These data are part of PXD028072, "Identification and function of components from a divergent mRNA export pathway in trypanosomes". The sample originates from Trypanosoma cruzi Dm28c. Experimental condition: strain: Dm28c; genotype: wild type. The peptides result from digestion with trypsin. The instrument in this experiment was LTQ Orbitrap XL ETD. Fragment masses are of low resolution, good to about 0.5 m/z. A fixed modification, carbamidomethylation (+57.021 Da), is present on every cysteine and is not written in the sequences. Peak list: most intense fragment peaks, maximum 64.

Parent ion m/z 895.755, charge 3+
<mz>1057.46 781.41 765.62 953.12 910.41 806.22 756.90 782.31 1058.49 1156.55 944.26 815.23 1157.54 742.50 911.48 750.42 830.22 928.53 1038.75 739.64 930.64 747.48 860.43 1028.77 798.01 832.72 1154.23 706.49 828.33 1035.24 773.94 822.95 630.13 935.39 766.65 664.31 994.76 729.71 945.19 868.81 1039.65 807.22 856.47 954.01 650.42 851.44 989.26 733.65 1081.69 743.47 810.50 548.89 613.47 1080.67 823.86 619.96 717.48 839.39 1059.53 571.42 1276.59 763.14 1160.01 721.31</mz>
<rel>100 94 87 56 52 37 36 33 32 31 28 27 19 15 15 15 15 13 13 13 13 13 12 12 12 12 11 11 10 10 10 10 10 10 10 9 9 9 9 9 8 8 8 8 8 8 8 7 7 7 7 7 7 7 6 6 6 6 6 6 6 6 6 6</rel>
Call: AYHEQLSVSEISNAVFEPASM[+15.9949]MTK [tentative]; or AYHEQLSVSEISNAVFEPASMM[+15.9949]TK [doubtful]
Precursor neutral mass: 2684.243 Da
Peak annotations under the best match:
| m/z | ion |
|---|---|
| 781.41 | y7 |
| 910.41 | y8 |
| 1057.46 | y9 |
| 1156.55 | y10 |
| 742.50 | b6 |
| 928.53 | b8 |
| 765.62 | b14^2 |
| 815.23 | b15^2 |
| 953.12 | b17^2 |
| 1080.67 | b20^2 |
| 1154.23 | b21^2 |
| 743.47 | b6 13C |
| 782.31 | y7 13C |
| 1058.49 | y9 13C |